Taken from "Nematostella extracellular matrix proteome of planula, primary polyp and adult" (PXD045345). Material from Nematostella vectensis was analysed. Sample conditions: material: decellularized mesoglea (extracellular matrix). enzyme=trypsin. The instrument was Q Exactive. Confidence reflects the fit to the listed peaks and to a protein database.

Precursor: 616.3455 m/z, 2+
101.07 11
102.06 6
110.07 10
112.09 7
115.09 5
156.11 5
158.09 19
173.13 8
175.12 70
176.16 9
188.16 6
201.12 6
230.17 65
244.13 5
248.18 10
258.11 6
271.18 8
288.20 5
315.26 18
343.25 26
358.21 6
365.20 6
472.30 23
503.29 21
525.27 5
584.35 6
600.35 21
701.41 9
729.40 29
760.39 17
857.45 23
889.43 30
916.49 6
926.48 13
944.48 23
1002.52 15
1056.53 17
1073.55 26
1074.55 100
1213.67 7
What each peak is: 175.12 is y1, 288.20 is y2, 503.29 is y4, 760.39 is y6, 889.43 is y7, 343.25 is b1, 472.30 is b2, 600.35 is b3, 729.40 is b4, 857.45 is b5, 944.48 is b6, 158.09 is y1-NH3, 271.18 is y2-NH3, 358.21 is y3-NH3, 926.48 is b6-H2O, 315.26 is a1, 701.41 is a4, 916.49 is a6, 173.13 is int(SL-CO), 201.12 is int(SL), 258.11 is int(EQ), 101.07 is immonium Q, 102.06 is immonium E, 112.09 is immonium R-NH3, 230.17 is tag ion
Possible sequences:
- [TMT6plex]-IEQEQSLR, confident
Mods: a TMT 6/10/11-plex tag on the N-terminus
Elemental formula: C49[13C]4H91N14[15N]O18
Mass error: -0.5 ppm
Bonds covered: 7 of 7
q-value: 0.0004
Source protein: Major facilitator superfamily (MFS) profile domain-containing protein (NEMVEDRAFT_v1g100165, A7S0Y9)
Neutral mass: 1230.676 Da